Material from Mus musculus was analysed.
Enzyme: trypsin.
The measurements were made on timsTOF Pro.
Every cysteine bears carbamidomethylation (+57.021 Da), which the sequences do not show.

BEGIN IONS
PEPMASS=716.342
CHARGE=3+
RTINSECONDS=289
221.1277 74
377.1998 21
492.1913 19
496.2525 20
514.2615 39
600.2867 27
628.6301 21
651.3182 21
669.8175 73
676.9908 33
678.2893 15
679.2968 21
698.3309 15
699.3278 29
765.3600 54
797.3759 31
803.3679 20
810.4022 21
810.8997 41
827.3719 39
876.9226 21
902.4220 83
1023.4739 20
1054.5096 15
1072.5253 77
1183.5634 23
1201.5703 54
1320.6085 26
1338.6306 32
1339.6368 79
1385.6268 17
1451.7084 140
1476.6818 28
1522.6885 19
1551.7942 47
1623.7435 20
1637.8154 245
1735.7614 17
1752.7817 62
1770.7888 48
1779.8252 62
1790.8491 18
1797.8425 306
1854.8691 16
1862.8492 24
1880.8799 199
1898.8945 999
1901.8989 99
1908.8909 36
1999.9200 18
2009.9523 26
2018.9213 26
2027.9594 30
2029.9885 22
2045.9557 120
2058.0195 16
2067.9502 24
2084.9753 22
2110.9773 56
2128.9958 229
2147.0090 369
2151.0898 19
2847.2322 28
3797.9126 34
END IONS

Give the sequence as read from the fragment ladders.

Precursor at m/z 716.342 and 3+, hence neutral mass 2146.004 Da.

Series: y; read from: C-terminus; start: water plus a proton (19.018):
y ion 377.1998: +358.1820 = an unassigned stretch
y ion 514.2615: +137.0617 = H
y ion 651.3182: +137.0567 = H
y ion 765.3600: +114.0418 = N
y ion 902.4220: +137.0620 = H
y ion 1072.5253: +170.1033 = possibly A + V, or G + L/I (order not shown)
y ion 1201.5703: +129.0450 = E
y ion 1338.6306: +137.0603 = H
y ion 1451.7084: +113.0778 = L/I
y ion 1637.8154: +186.1070 = possibly S + V (order not shown)
y ion 1797.8425: +160.0271 = C(+57.02)
y ion 1898.8945: +101.0520 = T
y ion 2045.9557: +147.0612 = F
Step from the final y ion to the whole peptide (MH+): 101.06 = T

So far the sequence reads TFTC<gap 186.1070>LHE<gap 170.1033>HNHH<gap 358.1820>, with masses in place of the unread parts. Read L as L or I.

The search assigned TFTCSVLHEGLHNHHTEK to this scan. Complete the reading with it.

SV accounts for the 186.1070 gap (calc. 186.100).
GL accounts for the 170.1033 gap (calc. 170.106).
TEK accounts for the 358.1820 gap (calc. 358.185).
The peptide's calculated mass is 2146.001 Da.

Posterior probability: 99%
Annotation: 221.1277 a2 | 377.1998 y3 | 492.1913 b4-18 | 496.2525 y4-18 | 514.2615 y4 | 651.3182 y5 | 669.8175 y11^2+ | 678.2893 b6-18 | 765.3600 y6 | 810.4022 y14-18^2+ | 810.8997 y14-17^2+ | 902.4220 y7 | 1023.4739 y17^2+ | 1054.5096 y9-18 | 1072.5253 y9 | 1183.5634 y10-18 | 1201.5703 y10 | 1320.6085 y11-18 | 1338.6306 y11 | 1451.7084 y12 | 1637.8154 y14 | 1752.7817 b15-18 | 1770.7888 b15 | 1779.8252 y15-18 | 1797.8425 y15 | 1880.8799 y16-18 | 1898.8945 y16 | 2027.9594 y17-18 | 2045.9557 y17 | 2147.0090 parent